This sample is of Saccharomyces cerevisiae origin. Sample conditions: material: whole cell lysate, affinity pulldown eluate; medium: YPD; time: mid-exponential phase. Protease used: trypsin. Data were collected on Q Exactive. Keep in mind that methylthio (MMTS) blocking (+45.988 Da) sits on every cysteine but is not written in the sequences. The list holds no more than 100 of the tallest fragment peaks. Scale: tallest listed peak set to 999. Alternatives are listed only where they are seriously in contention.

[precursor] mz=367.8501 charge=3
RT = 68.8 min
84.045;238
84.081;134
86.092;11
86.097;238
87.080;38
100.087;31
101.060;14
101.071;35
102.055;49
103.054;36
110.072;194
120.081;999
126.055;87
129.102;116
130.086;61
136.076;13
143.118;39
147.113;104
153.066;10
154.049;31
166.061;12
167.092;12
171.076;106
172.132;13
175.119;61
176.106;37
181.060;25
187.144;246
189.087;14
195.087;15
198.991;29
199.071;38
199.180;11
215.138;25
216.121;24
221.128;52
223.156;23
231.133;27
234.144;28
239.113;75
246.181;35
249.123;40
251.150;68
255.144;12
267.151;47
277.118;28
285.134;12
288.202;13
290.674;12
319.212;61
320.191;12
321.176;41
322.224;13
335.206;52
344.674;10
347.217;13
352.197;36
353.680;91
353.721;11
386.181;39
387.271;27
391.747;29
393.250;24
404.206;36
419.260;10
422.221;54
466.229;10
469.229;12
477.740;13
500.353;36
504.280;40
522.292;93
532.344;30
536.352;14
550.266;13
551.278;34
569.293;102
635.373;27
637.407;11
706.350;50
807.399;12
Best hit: FFTHFTSSK (99%)
Error: -0.6 ppm
Matched intensity: 53%
Protein match: Siderophore iron transporter 1 (SIT1, P39980)
Species: Saccharomyces cerevisiae
Order not shown by the fragments: none
Ion assignments:
* 147.113 = y1
* 234.144 = y2
* 321.176 = y3
* 422.221 = y4
* 569.293 = y5
* 706.350 = y6
* 353.680 = y6 2+
* 807.399 = y7
* 404.206 = y7 2+
* 477.740 = y8 2+
* 129.102 = y1-H2O
* 130.086 = y1-NH3
* 551.278 = y5-H2O
* 344.674 = y6-H2O 2+
* 469.229 = y8-NH3 2+
* 267.151 = a2
* 171.076 = internal-TS-H2O
* 189.087 = internal-TS
* 221.128 = internal-FT-CO
* 239.113 = internal-TH
* 249.123 = internal-FT
* 285.134 = internal-HF
* 386.181 = internal-FTH
* 84.081 = imm(K-NH3)
* 110.072 = imm(H)
* 120.081 = imm(F)